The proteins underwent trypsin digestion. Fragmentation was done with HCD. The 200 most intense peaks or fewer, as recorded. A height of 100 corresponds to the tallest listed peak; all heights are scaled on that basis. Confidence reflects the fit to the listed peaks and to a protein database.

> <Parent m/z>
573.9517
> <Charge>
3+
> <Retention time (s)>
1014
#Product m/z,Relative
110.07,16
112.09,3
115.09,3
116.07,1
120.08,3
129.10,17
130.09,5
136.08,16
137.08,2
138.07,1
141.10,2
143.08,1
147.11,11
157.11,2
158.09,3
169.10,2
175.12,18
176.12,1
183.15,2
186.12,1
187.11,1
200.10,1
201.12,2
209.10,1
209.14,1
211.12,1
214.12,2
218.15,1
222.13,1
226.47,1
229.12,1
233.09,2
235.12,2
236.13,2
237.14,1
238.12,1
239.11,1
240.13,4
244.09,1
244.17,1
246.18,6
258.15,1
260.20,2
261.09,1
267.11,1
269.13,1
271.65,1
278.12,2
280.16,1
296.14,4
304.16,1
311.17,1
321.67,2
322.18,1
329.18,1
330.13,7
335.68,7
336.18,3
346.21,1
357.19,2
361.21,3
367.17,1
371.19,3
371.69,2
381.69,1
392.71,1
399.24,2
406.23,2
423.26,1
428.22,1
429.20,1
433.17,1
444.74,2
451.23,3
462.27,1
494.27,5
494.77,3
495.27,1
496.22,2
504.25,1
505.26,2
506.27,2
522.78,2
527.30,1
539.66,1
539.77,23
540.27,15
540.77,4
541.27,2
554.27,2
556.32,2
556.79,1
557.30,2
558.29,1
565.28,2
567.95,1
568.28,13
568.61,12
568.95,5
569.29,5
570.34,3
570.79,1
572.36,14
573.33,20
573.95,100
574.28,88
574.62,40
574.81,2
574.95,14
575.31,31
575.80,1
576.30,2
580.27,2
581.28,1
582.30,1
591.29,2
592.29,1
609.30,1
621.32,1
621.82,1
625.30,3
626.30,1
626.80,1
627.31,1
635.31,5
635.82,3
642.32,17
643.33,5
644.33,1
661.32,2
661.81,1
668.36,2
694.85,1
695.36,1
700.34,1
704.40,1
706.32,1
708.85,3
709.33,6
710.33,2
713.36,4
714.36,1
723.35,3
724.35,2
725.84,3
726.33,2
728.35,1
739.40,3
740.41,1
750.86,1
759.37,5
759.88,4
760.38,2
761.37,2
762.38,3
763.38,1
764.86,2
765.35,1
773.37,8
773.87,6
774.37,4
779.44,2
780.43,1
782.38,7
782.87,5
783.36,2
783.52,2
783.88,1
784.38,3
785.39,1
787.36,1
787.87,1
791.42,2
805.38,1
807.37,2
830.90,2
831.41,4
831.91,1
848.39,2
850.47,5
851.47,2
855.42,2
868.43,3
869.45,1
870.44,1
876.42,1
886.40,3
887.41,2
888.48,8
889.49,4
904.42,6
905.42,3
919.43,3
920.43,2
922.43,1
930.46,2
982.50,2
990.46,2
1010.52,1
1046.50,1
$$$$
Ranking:
1) RLEQDAAAREEFER: 0.99
PTMs: none | Formula: C71H114N24O26 | Calculated monoisotopic mass: 1718.8336 Da | Bond coverage: 12 of 13 | Neutral mass: 1718.833 Da
Ion assignments:
  112.09 immonium R-NH3
  120.08 immonium F
  157.11 y1-H2O
  158.09 y1-NH3
  175.12 y1
  176.12 y1 isotope
  214.12 internal AAA
  304.16 y2
  357.19 internal ARE
  371.19 internal LEQ
  399.24 b3
  428.22 b8 2+
  451.23 y3
  504.25 y8 2+
  506.27 b9 2+
  527.30 b4
  539.77 y9 2+
  540.27 y9 2+ isotope
  540.77 y9 2+ 2nd isotope
  541.27 y9 2+ 3rd isotope
  567.95 prec-H2O 3+
  568.28 prec-NH3 3+
  568.61 prec-NH3 3+ isotope
  568.95 prec-NH3 3+ 2nd isotope
  570.79 b10 2+
  573.95 prec 3+
  574.28 prec 3+ isotope
  574.62 prec 3+ 2nd isotope
  574.95 prec 3+ 3rd isotope
  580.27 y4
  581.28 y4 isotope
  625.30 b5-NH3
  626.30 b5-NH3 isotope
  627.31 b5-NH3 2nd isotope
  635.31 b11 2+
  635.82 b11 2+ isotope
  642.32 b5
  643.33 b5 isotope
  644.33 b5 2nd isotope
  661.32 y11 2+
  661.81 y11 2+ isotope
  695.36 b6-H2O
  700.34 b12-NH3 2+
  708.85 b12 2+
  709.33 y5
  710.33 y5 isotope
  713.36 b6
  714.36 b6 isotope
  725.84 y12 2+
  726.33 y12 2+ isotope
  764.86 b13-NH3 2+
  773.37 b13 2+
  773.87 b13 2+ isotope
  774.37 b13 2+ 2nd isotope
  782.38 y13 2+
  782.87 y13 2+ isotope
  848.39 y6-NH3
  919.43 y7-NH3
  920.43 y7-NH3 isotope
  990.46 y8-NH3